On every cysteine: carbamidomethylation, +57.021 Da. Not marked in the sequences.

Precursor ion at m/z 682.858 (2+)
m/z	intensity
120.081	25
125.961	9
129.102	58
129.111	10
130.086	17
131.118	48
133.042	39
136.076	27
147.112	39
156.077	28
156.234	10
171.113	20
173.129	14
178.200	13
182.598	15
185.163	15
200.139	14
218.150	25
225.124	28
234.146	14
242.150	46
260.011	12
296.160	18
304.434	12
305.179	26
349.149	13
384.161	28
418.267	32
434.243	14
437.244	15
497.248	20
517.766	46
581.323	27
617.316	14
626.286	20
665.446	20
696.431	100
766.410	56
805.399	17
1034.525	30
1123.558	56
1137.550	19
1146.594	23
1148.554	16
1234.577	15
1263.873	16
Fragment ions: 129.102: y1-H2O, 130.086: y1-NH3, 136.076: imm. Y, 147.112: y1, 225.124: b2-NH3, 234.146: y2, 242.150: b2, 305.179: y3, 349.149: internal-GQY, 418.267: y4, 581.323: y5, 617.316: y11-H2O++, 766.410: y7, 1123.558: y10, 1234.577: y11-NH3
Best match: LQEDIGQYIASK
How sure: 0.99
Other contenders: none close
Mods: none; Calculated mass: 1363.6983 Da; Cleavages seen: 7 of 11; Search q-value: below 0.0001; From protein: Pre-mRNA-processing factor 31 (PRP31, P49704); Organism: Saccharomyces cerevisiae; Measured neutral mass: 1363.701 Da

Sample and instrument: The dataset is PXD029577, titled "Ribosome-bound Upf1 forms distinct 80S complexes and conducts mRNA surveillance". Origin (species): Saccharomyces cerevisiae. Experimental condition: method: Orbitrap Fusion Lumos, C-terminal FLAG tag dataset. The proteins had been digested by trypsin.